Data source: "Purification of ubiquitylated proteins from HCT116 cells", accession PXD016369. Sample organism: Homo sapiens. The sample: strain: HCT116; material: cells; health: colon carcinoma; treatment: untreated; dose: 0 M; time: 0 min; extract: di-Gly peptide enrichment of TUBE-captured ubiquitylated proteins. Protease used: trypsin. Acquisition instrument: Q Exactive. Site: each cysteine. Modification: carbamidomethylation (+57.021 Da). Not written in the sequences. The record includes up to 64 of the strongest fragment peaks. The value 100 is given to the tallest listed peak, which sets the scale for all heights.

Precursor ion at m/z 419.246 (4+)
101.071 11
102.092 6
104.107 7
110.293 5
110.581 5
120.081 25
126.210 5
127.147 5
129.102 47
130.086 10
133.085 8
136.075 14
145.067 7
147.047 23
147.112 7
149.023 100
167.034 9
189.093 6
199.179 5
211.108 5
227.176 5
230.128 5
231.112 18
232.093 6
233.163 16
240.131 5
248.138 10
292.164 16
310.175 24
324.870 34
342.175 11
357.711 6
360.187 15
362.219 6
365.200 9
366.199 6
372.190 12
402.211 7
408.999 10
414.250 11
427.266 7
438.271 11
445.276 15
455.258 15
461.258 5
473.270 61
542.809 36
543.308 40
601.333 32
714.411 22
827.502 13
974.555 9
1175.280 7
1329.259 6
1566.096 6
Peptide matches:
  KSGSLVQFLLYKYK, 99%
PTMs: none
Formula: C81H128N18O20
Monoisotopic mass: 1672.9552 Da
Explained intensity: 51%
Taxon: Homo sapiens
Order taken from the database: K1-S4, V6-Q7
Identified fragments:
101.071 imm(Q)
120.081 imm(F)
129.102 y1-H2O
130.086 y1-NH3
136.075 imm(Y)
147.112 y1
232.093 internal SGS
292.164 y2-H2O
310.175 y2
342.175 b4-H2O
357.711 y5²⁺
360.187 b4
414.250 y6²⁺
438.271 y3
445.276 a5
455.258 b5-H2O
473.270 b5
543.308 y8-NH3²⁺
601.333 y4
714.411 y5
827.502 y6
974.555 y7